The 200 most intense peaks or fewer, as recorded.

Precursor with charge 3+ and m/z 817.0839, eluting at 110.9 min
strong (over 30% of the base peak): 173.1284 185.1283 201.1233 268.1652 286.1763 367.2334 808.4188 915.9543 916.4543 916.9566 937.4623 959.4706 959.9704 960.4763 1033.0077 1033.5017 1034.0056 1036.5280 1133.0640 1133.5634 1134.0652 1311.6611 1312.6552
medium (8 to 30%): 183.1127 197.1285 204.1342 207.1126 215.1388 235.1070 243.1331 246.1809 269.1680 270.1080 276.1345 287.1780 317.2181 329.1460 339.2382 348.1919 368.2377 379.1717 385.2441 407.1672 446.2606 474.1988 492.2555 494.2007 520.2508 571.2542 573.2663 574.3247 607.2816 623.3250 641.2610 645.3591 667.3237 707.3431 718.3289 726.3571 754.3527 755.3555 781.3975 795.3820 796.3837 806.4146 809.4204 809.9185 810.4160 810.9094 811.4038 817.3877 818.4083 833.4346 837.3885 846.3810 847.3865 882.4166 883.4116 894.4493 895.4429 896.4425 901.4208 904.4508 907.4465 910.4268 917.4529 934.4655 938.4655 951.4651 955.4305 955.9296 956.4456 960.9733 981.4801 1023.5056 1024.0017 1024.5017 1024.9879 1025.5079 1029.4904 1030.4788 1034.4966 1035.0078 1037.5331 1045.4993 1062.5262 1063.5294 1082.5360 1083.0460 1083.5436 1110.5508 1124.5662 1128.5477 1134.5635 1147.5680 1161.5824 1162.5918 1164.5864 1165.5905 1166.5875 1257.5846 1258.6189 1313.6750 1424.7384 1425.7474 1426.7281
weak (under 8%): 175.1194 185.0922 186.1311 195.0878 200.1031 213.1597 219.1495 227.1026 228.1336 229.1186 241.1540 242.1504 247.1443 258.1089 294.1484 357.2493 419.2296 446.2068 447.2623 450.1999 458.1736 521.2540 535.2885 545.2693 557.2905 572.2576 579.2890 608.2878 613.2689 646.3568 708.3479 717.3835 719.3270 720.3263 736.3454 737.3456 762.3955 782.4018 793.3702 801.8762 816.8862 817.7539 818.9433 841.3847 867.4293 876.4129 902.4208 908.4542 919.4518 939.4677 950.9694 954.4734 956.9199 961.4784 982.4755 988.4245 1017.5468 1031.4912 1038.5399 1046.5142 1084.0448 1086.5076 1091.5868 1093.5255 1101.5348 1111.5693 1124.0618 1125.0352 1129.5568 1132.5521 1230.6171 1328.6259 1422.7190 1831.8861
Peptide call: AITVFSPDGHLFQVEYAQEAVK
How sure: 99%
PTMs: none
Calculated mass: 2448.2325 Da
Precursor mass error: -1.1 ppm
Explained intensity: 66%
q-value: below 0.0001
Neutral mass: 2448.230 Da
Order not shown by the fragments: A1-I2, D8-G9, V21-K22
Ion assignments:
173.1284 int TV-CO
183.1127 int TV-H2O
185.0922 int SP
185.1283 b2
186.1311 b2 isotope
195.0878 int GH
197.1285 int IT-H2O
200.1031 int AQ
201.1233 int TV
207.1126 int FS-CO
215.1388 int IT
219.1495 int VF-CO
228.1336 int QV
229.1186 int VE
235.1070 int FS
246.1809 y2
247.1443 int VF
258.1089 int QE
268.1652 b3-H2O
269.1680 b3-H2O isotope
270.1080 int PDG
276.1345 int FQ
286.1763 b3
287.1780 b3 isotope
317.2181 y3
329.1460 int AQE
348.1919 int TVF
357.2493 a4
367.2334 b4-H2O
368.2377 b4-H2O isotope
385.2441 b4
407.1672 int PDGH
446.2606 y4
447.2623 y4 isotope
520.2508 int PDGHL
521.2540 int PDGHL isotope
557.2905 y5-NH3
574.3247 y5
645.3591 y6
646.3568 y6 isotope
667.3237 int PDGHLF
781.3975 y13++
808.4188 y7
809.4204 y7 isotope
867.4293 y15++
907.4465 y16-NH3++
915.9543 y16++
916.4543 y16++ isotope
916.9566 y16++ 2nd isotope
917.4529 y16++ 3rd isotope
919.4518 y8-H2O
937.4623 y8
938.4655 y8 isotope
939.4677 y8 2nd isotope
959.4706 y17++
959.9704 y17++ isotope
960.4763 y17++ 2nd isotope
960.9733 y17++ 3rd isotope
1033.0077 y18++
1033.5017 y18++ isotope
1034.0056 y18++ 2nd isotope
1036.5280 y9
1037.5331 y9 isotope
1038.5399 y9 2nd isotope
1082.5360 y19++
1083.0460 y19++ isotope
1083.5436 y19++ 2nd isotope
1084.0448 y19++ 3rd isotope
1093.5255 b20-H2O++
1124.0618 y20-H2O++
1124.5662 y20-H2O++ isotope
1133.0640 y20++
1133.5634 y20++ isotope
1134.0652 y20++ 2nd isotope
1134.5635 y20++ 3rd isotope
1147.5680 y10-NH3
1164.5864 y10
1165.5905 y10 isotope
1166.5875 y10 2nd isotope
1311.6611 y11
1312.6552 y11 isotope
1424.7384 y12
1425.7474 y12 isotope

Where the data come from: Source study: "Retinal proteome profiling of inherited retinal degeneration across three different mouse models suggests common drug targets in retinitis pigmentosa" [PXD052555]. Organism(s): Mus musculus. Frozen retinas ground in liquid nitrogen, lysed in SDC buffer, reduced with TCEP, alkylated with chloroacetamide, digested with Lys-C and trypsin, desalted on C18; label-free DDA LC-MS/MS on Q Exactive, MaxQuant/MaxLFQ quantification. Sample conditions: material: retina; genotype: Pde6b rd10 homozygous; health: retinitis pigmentosa model; time: postnatal day 38; setting: dark rearing to postnatal day 28, then cyclic light rearing for 9 days; sex: female. The protein sample was treated with trypsin for digestion. Mass spectrometer Q Exactive, fragmentation HCD.